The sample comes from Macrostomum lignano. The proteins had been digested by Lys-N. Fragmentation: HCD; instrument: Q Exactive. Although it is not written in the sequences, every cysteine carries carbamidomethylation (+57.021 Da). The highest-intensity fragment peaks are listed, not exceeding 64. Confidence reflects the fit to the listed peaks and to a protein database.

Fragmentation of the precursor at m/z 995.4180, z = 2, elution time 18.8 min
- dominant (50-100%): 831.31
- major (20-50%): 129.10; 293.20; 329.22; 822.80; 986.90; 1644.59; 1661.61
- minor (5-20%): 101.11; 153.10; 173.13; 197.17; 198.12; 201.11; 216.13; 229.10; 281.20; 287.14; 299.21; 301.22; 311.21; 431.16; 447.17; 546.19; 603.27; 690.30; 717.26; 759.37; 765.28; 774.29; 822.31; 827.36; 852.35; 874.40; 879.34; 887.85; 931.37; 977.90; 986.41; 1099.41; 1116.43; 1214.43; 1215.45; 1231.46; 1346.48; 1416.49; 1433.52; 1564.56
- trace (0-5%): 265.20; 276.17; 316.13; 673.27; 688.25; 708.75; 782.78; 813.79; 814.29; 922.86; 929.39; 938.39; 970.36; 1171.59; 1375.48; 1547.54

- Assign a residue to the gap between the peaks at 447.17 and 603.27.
  They sit 156.10 apart, and that matches arginine (R) (residue mass 156.10).

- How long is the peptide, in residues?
  17 residues.

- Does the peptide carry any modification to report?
  Modifications to report: none.

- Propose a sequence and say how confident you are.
  KSIPMSDDECHSRCPGN (confidence 0.99)

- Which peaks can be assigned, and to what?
  a1 101.11, b2-H2O 198.12, int. PM-CO 201.11, b2 216.13, int. PM 229.10, y3 287.14, a3 301.22, b3-H2O 311.21, int. PMS 316.13, b3 329.22, int. PMSD 431.16, y4 447.17, int. PMSDD 546.19, y5 603.27, y6-NH3 673.27, y6 690.30, y12-NH3(2+) 708.75, y12(2+) 717.26, b7 759.37, y13(2+) 782.78, y14-H2O(2+) 822.31, y14-NH3(2+) 822.80, y7 827.36, y14(2+) 831.31, b14(2+) 852.35, b8 874.40, y15-NH3(2+) 879.34, y15(2+) 887.85, y16-NH3(2+) 922.86, b16(2+) 929.39, y16(2+) 931.37, y8-NH3 970.36, prec-H2O(2+) 986.41, prec-NH3(2+) 986.90, y9-NH3 1099.41, y9 1116.43, y10-NH3 1214.43, y10 1231.46, y11 1346.48, y12-NH3 1416.49, y12 1433.52, y13-NH3 1547.54, y13 1564.56, y14-NH3 1644.59, y14 1661.61

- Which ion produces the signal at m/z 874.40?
  The identity of the m/z 874.40 peak is b8: the first 8 residues (KSIPMSDD), charge 1+.

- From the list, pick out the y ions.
  y3, y4, y5, y6, y7, y9, y10, y11, y12, y13, y14, y15 and y16.

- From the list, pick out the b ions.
  b2, b3, b7, b8, b14 and b16.

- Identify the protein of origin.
  WSC domain-containing protein (BOX15_Mlig012890g2, A0A267F8E5), residues 77 to 93.